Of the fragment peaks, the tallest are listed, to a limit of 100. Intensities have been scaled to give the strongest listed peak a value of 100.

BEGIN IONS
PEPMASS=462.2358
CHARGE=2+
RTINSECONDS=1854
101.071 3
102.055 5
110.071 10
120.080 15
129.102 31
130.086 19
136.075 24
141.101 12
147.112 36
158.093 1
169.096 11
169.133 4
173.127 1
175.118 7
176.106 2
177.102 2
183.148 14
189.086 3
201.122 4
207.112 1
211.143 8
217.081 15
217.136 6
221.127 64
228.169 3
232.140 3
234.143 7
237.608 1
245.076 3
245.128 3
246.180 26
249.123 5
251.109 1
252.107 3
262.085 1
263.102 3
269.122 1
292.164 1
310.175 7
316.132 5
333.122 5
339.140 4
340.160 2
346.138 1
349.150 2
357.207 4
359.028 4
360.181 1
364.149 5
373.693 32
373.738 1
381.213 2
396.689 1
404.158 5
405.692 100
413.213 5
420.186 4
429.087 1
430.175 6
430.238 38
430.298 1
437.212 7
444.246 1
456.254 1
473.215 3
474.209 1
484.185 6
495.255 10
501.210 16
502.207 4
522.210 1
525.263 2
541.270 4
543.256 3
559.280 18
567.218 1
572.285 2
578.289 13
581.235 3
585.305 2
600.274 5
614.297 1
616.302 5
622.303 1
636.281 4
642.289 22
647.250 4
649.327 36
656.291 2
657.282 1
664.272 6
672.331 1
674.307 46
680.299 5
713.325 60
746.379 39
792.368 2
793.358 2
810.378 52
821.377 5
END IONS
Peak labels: 147.112 [y1]; 310.175 [y2]; 381.213 [y3]; 495.255 [y4]; 642.289 [y5]; 713.325 [y6]; 810.378 [y7]; 405.692 [y7^2+]; 211.143 [b2]; 543.256 [b5]; 614.297 [b6]; 129.102 [y1-H2O]; 130.086 [y1-NH3]; 292.164 [y2-H2O]; 578.289 [y5-CH4SO]; 649.327 [y6-CH4SO]; 746.379 [y7-CH4SO]; 793.358 [y7-NH3]; 373.693 [y7-CH4SO^2+]; 183.148 [a2]; 430.238 [parent-CH4SO^2+]; 316.132 [internal PAM(+15.99)]; 333.122 [internal AM(+15.99)N]; 349.150 [internal NAY]; 404.158 [internal AM(+15.99)NA]; 430.175 [internal PAM(+15.99)N]; 501.210 [internal PAM(+15.99)NA]; 664.272 [internal PAM(+15.99)NAY]; 136.075 [imm(Y)]
Peptide matches:
* LPAM(+15.99)NAYK | 0.99
Bond coverage: 7 of 7; From protein: Cytochrome b (VC_0574, Q9KUE7); Location: 12-19; Order not shown by the fragments: none

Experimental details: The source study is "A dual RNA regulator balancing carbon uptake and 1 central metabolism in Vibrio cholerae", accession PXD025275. The sample material stems from Vibrio cholerae O1 biovar El Tor str. N16961. The sample: material: cell lysate immunoprecipitate; genotype: wild type with SPA-tagged vcdP over-expression plasmid; treatment: anti-FLAG pull-down; medium: LB; time: mid-log phase. Protease used: trypsin. Acquisition details: instrument Q Exactive Plus, fragmentation HCD.